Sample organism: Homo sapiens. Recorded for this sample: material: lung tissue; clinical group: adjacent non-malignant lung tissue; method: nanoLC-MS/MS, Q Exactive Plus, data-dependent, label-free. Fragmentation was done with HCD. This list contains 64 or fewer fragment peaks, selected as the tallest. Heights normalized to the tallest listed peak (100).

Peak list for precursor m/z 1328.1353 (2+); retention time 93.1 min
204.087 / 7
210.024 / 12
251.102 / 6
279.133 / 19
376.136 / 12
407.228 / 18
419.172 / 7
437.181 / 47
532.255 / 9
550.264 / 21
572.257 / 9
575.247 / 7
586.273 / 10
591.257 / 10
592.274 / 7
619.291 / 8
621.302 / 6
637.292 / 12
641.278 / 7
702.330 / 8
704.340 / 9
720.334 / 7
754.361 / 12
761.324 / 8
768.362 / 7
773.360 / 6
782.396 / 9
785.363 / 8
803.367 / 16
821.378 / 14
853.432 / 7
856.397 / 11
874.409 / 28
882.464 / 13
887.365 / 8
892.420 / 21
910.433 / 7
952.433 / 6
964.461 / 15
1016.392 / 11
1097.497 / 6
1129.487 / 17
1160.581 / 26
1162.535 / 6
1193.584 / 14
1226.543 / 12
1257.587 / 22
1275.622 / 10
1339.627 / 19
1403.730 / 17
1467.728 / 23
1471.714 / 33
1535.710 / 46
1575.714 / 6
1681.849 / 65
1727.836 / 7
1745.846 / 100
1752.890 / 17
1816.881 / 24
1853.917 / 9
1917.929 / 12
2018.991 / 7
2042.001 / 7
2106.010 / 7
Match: SYWLSTTAPLPMM[+15.9949]PVAEDEIKPY
P(correct): 55%
Alternatives: SYWLSTTAPLPM[+15.9949]MPVAEDEIKPY, 45%
Same sequence; the site is what is uncertain.
Protein: Collagen alpha-2(IV) chain (COL4A2, P08572)
Protein positions: 1564-1586
Species: Homo sapiens
Observed mass: 2654.256 Da
Ion assignments for the leading candidate: 251.102 (b2), 279.133 (y2), 376.136 (int(PMM[+15.9949])), 407.228 (y3), 419.172 (b3-18), 437.181 (b3), 532.255 (b4-18), 550.264 (b4), 572.257 (int(PMM[+15.9949]PV)), 586.273 (int(PLPMM[+15.9949])), 619.291 (b5-18), 637.292 (b5), 641.278 (int(PVAEDE)), 720.334 (b6-18), 768.362 (y13(2+)), 821.378 (b7-18), 892.420 (b8-18), 910.433 (b8), 964.461 (y8), 1160.581 (y10), 1275.622 (y22-18(2+)), 1471.714 (y13-64), 1535.710 (y13), 1681.849 (y15-64), 1727.836 (y15-18), 1745.846 (y15), 1752.890 (y16-64), 1816.881 (y16), 1917.929 (y17), 2018.991 (y18), 2042.001 (y19-64), 2106.010 (y19)